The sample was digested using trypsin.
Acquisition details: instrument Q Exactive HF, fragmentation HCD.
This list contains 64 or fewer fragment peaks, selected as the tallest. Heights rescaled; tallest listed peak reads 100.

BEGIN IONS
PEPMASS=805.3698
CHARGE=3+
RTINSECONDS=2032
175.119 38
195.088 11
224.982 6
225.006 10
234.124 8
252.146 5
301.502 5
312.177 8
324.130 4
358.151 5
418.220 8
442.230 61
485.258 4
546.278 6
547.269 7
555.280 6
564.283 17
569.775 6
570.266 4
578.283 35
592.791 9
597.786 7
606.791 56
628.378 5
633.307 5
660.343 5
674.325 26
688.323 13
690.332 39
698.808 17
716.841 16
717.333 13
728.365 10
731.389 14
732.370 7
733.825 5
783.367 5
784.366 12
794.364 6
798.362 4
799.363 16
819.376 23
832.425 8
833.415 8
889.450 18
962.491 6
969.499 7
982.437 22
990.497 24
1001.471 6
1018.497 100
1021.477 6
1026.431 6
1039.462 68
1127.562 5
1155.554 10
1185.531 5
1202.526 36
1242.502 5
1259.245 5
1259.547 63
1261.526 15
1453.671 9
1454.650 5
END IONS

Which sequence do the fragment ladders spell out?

A neutral mass of 2413.088 Da follows from the precursor at m/z 805.3698 with charge 3+.

y ions: C-terminus first, starting mass water plus a proton (19.018):
y1 175.119: +156.101 = R
y2 312.177: +137.058 = H
y4 546.278: +234.101 = a mass that would fit A + Y, or F + S, or H + P
y5 633.307: +87.029 = S
y6 690.332: +57.025 = G
y7 819.376: +129.044 = E
y8 982.437: +163.061 = Y
y9 1039.462: +57.025 = G
y10 1202.526: +163.064 = Y
y11 1259.547: +57.021 = G
Gap between the last y ion and the whole peptide (MH+): 1154.55 = residues left unassigned

b series, reading in from the N-terminus, initial value a proton (1.007):
b? 418.220: +417.213 = residues left unassigned
b? 547.269: +129.049 = E
b? 660.343: +113.074 = L/I
b? 731.389: +71.046 = A
b? 832.425: +101.036 = T
b? 889.450: +57.025 = G
b? 1018.497: +129.047 = E
b? 1155.554: +137.057 = H

The steps fix [417.213]ELATGEHGYGYEGS[234.101]HR, where a mass stands for residues that they leave open. L = Leu or Ile.

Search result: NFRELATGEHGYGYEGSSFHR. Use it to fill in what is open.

NFR accounts for the 417.213 gap (calc. 417.212).
SF accounts for the 234.101 gap (calc. 234.100).
The whole peptide comes to 2413.084 Da, against 2413.088 measured.

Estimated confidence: 99%
Peak labels: 175.119 y1 | 195.088 internal HG | 234.124 a2 | 312.177 y2 | 324.130 internal GEH | 358.151 internal HGY | 418.220 b3 | 546.278 y4 | 547.269 b4 | 569.775 b10-NH3(2+) | 578.283 b10(2+) | 597.786 b11-H2O(2+) | 606.791 b11(2+) | 633.307 y5 | 660.343 b5 | 688.323 b12(2+) | 690.332 y6 | 698.808 y12(2+) | 716.841 b13(2+) | 731.389 b6 | 798.362 b14(2+) | 799.363 precursor-H2O(3+) | 819.376 y7 | 832.425 b7 | 889.450 b8 | 982.437 y8 | 990.497 a9 | 1001.471 b9-NH3 | 1018.497 b9 | 1039.462 y9 | 1127.562 a10 | 1155.554 b10 | 1202.526 y10 | 1242.502 y11-NH3 | 1259.547 y11